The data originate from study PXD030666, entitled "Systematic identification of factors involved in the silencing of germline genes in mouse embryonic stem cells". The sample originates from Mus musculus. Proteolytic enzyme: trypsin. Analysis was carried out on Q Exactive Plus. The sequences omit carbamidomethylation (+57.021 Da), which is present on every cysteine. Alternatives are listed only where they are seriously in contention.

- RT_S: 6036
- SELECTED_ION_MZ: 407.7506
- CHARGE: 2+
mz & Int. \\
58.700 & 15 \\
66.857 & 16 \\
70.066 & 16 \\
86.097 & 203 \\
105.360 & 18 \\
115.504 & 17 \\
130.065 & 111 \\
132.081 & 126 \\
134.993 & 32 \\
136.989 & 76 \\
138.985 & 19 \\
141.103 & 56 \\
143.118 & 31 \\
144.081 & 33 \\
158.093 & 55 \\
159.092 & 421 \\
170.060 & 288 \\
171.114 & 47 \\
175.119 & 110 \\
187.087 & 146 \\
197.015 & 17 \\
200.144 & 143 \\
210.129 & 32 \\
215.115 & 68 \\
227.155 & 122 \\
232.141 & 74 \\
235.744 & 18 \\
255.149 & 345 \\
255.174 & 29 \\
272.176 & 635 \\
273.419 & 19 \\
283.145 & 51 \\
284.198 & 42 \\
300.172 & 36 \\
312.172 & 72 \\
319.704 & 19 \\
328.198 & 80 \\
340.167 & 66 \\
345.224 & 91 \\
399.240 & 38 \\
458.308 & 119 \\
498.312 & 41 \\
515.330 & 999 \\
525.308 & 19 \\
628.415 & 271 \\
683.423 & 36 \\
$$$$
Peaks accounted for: 515.330 y5, 628.415 y6 +L, 300.172 b2 +WL, 399.240 b3 +V, 498.312 y5-NH3, 272.176 a2, 86.097 imm(L/I), 159.092 imm(W)
Call: WLVLRGA
Match probability: 80%
Not ruled out: -